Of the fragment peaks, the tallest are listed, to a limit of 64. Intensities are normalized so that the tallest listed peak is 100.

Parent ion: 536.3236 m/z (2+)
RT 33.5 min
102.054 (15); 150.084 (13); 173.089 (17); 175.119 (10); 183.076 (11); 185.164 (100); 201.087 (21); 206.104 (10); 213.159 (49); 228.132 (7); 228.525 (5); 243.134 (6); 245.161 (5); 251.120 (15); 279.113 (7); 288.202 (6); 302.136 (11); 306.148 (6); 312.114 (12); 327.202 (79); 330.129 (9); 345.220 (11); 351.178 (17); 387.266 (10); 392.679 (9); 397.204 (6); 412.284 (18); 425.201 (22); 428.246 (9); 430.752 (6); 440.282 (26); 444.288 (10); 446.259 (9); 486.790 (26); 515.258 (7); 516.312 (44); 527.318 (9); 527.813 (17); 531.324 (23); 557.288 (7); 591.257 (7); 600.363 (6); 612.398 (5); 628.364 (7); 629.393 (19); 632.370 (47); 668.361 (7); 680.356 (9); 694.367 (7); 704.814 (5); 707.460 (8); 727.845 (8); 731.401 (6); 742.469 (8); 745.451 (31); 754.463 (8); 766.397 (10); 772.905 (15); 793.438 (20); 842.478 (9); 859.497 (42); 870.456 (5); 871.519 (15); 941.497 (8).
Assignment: VINITSVLGR (prob. 0.90)
PTMs: none | Error: -11.3 ppm | Share of listed intensity explained: 50% | Bond coverage: 8 of 9 | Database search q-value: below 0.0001 | Taxon: Homo sapiens | Residues whose order the peaks leave open: L8-G9
Annotation: y1 = 175.119 | a2 = 185.164 | b2 = 213.159 | IN internal = 228.132 | b3 = 327.202 | y3 = 345.220 | b4 = 440.282 | y4 = 444.288 | y9++ = 486.790 | parent-H2O++ = 527.318 | parent-NH3++ = 527.813 | y5 = 531.324 | b6 = 628.364 | y6 = 632.370 | y7 = 745.451 | y8-NH3 = 842.478 | y8 = 859.497
Likely co-fragmented peptide: EAEILEVLR, 2+, precursor 536.31. Ions: b2 = 201.087 | y2 = 288.202 | b3 = 330.129 | y4 = 516.312 | y5 = 629.393 | y7 = 871.519

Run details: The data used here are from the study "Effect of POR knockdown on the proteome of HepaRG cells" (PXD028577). This one is from Homo sapiens. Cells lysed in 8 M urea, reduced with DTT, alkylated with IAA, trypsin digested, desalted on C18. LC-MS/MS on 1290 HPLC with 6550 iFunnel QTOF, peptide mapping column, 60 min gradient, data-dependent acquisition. Experimental condition: strain: HepaRG; material: differentiated HepaRG cells; genotype: vector control. Protein digestion was performed with trypsin. Spectrometer: 6550 iFunnel Q-TOF LC/MS.